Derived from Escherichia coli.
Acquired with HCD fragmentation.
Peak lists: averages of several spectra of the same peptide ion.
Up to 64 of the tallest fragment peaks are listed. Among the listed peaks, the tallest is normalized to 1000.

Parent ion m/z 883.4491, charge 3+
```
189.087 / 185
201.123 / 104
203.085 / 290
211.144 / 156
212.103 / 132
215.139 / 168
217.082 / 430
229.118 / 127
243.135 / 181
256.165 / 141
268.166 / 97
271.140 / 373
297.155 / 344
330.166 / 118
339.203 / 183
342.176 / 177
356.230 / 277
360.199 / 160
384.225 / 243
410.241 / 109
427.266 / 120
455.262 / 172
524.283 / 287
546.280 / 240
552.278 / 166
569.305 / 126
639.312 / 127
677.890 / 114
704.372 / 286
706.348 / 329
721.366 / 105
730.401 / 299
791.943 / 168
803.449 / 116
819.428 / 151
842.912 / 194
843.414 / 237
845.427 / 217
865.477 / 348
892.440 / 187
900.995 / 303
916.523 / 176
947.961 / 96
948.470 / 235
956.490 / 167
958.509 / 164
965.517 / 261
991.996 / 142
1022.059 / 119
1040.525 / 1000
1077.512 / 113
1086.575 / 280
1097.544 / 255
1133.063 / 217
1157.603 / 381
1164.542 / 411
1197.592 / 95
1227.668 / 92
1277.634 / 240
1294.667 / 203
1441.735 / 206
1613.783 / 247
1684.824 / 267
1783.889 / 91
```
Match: ALAGAANPAQVAGDFHAQIDAIWGGAR
Certainty: 99%
Modified residues: none | Elemental formula: C117H178N36O35 | Intensity explained: 58% | From protein: 3-keto-L-gulonate-6-phosphate decarboxylase SgbH (sgbH, P37678) | Order taken from the database: A1-A3, G4-A5, A9-Q10, G13-D14, A21-I22, G24-R27
Peak assignments:
| m/z | ion |
|---|---|
| 201.123 | int ID-CO |
| 212.103 | int NP |
| 229.118 | int ID |
| 256.165 | b3 |
| 271.140 | int AGAA |
| 297.155 | int PAQ |
| 356.230 | a5 |
| 360.199 | y4 |
| 384.225 | b5 |
| 427.266 | a6 |
| 455.262 | b6 |
| 524.283 | int PAQVAG |
| 546.280 | y5 |
| 552.278 | b7-NH3 |
| 569.305 | b7 |
| 721.366 | y13 2+ |
| 730.401 | y7 |
| 842.912 | y16 2+ |
| 843.414 | y16 2+ M+1 |
| 845.427 | y8 |
| 892.440 | y17 2+ |
| 947.961 | y18-NH3 2+ |
| 958.509 | y9 |
| 991.996 | y19 2+ |
| 1040.525 | y20 2+ |
| 1086.575 | y10 |
| 1097.544 | y21 2+ |
| 1133.063 | y22 2+ |
| 1157.603 | y11 |
| 1277.634 | y12-NH3 |
| 1294.667 | y12 |
| 1441.735 | y13 |
| 1613.783 | y15 |
| 1684.824 | y16 |
| 1783.889 | y17 |